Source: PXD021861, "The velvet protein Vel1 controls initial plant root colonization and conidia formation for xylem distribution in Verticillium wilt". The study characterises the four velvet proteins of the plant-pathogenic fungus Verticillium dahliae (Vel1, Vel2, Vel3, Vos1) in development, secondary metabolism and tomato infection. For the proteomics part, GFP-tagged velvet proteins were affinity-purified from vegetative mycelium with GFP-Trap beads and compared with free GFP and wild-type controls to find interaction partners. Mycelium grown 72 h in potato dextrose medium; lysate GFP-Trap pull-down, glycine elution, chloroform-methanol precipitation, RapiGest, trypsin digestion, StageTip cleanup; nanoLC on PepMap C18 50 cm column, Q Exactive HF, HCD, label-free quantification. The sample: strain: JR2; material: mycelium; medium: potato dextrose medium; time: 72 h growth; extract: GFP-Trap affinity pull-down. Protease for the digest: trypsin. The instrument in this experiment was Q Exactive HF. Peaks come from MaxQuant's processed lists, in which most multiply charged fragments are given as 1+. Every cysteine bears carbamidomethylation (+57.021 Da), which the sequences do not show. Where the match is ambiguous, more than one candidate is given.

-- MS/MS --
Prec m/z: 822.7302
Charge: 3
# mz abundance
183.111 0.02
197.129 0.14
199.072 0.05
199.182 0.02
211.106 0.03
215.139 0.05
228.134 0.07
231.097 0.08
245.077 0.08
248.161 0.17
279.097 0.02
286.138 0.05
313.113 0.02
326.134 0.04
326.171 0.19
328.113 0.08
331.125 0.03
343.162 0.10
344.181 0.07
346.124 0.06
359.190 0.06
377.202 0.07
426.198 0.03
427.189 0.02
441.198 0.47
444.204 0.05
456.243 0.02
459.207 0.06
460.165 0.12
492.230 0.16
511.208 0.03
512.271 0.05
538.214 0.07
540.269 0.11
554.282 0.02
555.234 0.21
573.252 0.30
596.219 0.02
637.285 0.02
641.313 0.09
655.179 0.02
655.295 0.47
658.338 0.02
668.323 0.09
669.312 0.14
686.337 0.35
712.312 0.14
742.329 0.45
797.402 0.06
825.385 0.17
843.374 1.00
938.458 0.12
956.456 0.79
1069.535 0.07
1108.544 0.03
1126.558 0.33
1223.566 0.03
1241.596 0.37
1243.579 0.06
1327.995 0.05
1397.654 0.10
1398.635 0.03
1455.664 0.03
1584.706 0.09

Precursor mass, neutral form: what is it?
The neutral mass is 2465.169 Da, from (m/z − 1.00728) × 3.

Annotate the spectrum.
248.161,y2
377.202,y3
492.230,y4
655.295,y5
742.329,y6
843.374,y7
956.456,y8
1069.535,y9
1126.558,y10
1241.596,y11
1455.664,y13
1584.706,y14
228.134,b2
343.162,b3
444.204,b4
573.252,b5
686.337,b6
1397.654,b13
359.190,y3-H2O
637.285,y5-H2O
938.458,y8-H2O
1108.544,y10-H2O
1223.566,y11-H2O
211.106,b2-NH3
326.134,b3-NH3
426.198,b4-H2O
427.189,b4-NH3
555.234,b5-H2O
668.323,b6-H2O
669.312,b6-NH3
658.338,a6
197.129,int PV
215.139,int LT
231.097,int TE
245.077,int ED
279.097,int YD
286.138,int DGL
313.113,int NDT-H2O
326.171,int PVE
328.113,int DTE-H2O
331.125,int NDT
344.181,int TEI
346.124,int DTE
441.198,int PVED
459.207,int DTEI
460.165,int NDTE
540.269,int PVEDV

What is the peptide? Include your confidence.
* LNDTEIPVEDVDGLLTSYDETK: 99%